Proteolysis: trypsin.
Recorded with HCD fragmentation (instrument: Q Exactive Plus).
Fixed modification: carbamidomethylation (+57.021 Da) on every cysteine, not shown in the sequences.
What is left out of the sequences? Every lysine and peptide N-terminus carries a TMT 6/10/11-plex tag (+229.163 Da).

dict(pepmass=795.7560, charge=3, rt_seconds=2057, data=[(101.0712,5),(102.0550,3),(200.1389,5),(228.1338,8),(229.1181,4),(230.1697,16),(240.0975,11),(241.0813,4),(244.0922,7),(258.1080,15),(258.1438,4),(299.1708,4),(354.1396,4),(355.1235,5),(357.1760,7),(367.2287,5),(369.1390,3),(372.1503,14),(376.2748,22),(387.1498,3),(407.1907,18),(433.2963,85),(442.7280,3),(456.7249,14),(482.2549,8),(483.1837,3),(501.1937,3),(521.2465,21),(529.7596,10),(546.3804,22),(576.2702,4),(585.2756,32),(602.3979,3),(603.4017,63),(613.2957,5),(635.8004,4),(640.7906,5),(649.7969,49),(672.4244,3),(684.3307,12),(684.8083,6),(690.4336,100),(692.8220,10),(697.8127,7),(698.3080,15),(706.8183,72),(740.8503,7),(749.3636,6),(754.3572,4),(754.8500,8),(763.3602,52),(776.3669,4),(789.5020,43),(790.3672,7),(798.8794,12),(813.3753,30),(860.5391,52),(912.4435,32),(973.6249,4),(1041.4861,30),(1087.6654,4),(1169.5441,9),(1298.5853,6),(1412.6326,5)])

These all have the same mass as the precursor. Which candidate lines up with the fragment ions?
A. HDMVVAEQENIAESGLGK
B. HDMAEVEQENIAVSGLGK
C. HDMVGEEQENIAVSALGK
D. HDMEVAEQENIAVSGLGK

B - HDMAEVEQENIAVSGLGK. In terms of matched b and y ions, the counts are 8 for A, 27 for B, 6 for C and 24 for D.

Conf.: 99%
Peak identities:
- y1, 376.2748
- y2, 433.2963
- y3, 546.3804
- y4, 603.4017
- y5, 690.4336
- y6, 789.5020
- y7, 860.5391
- y8, 973.6249
- y9, 1087.6654
- b1, 367.2287
- b2, 482.2549
- b3, 613.2957
- b4, 684.3307
- b5, 813.3753
- b5^2, 407.1907
- b6, 912.4435
- b6^2, 456.7249
- b7, 1041.4861
- b7^2, 521.2465
- b8, 1169.5441
- b8^2, 585.2756
- b9, 1298.5853
- b9^2, 649.7969
- b10, 1412.6326
- b10^2, 706.8183
- b11^2, 763.3602
- b12^2, 798.8794
- y5-H2O, 672.4244
- b8-H2O^2, 576.2702
- b9-H2O^2, 640.7906
- b10-H2O^2, 697.8127
- b10-NH3^2, 698.3080
- b11-H2O^2, 754.3572
- b11-NH3^2, 754.8500
- b12-NH3^2, 790.3672
- internal NI-CO, 200.1389
- internal NI, 228.1338
- internal EV, 229.1181
- internal EQ-H2O, 240.0975
- internal EN, 244.0922
- internal EQ, 258.1080
- internal AVS, 258.1438
- internal NIA, 299.1708
- internal QEN-H2O, 354.1396
- internal VEQ, 357.1760
- internal EQE-H2O, 369.1390
- internal QEN, 372.1503
- internal EQE, 387.1498
- internal EQEN, 501.1937
- imm Q, 101.0712
- imm E, 102.0550
- tag ion, 230.1697